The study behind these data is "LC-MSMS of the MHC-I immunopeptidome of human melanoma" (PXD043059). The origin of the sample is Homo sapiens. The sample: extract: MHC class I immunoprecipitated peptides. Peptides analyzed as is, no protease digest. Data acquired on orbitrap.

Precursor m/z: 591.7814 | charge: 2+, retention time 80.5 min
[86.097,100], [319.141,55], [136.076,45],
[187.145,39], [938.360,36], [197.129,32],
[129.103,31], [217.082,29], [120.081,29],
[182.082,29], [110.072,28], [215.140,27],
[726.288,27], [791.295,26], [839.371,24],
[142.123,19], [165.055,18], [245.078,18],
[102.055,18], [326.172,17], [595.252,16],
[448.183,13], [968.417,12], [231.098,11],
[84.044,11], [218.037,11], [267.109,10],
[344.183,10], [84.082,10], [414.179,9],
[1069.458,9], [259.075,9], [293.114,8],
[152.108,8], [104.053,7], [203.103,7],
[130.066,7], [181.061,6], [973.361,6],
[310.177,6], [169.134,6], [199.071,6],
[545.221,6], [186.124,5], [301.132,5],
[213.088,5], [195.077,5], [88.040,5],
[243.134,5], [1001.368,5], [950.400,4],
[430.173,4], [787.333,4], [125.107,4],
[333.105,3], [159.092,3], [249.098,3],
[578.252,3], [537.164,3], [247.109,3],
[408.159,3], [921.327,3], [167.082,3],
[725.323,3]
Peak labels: 182.082 [y1], 319.141 [y2], 448.183 [y3], 595.252 [y4], 726.288 [y5], 839.371 [y6], 968.417 [y7], 1069.458 [y8], 215.140 [b2], 344.183 [b3], 301.132 [y2-H2O], 430.173 [y3-H2O], 950.400 [y7-H2O], 197.129 [b2-H2O], 326.172 [b3-H2O], 187.145 [a2], 203.103 [int. TE-CO], 213.088 [int. TE-H2O], 231.098 [int. TE], 243.134 [int. EL], 249.098 [int. EH-H2O], 267.109 [int. EH], 408.159 [int. MFE], 414.179 [int. FEH], 545.221 [int. MFEH], 84.044 [immonium E-H2O], 86.097 [immonium L/I], 102.055 [immonium E], 104.053 [immonium M], 110.072 [immonium H], 120.081 [immonium F], 136.076 [immonium Y]
Peptide: LTELMFEHY, probability 0.99
Formula: C55H79N11O16S
Calculated mass: 1181.5427 Da
Bonds covered: 8 of 8
Protein match: Actin-like protein 6A (ACTL6A, O96019)
Location: 136-144
Species: Homo sapiens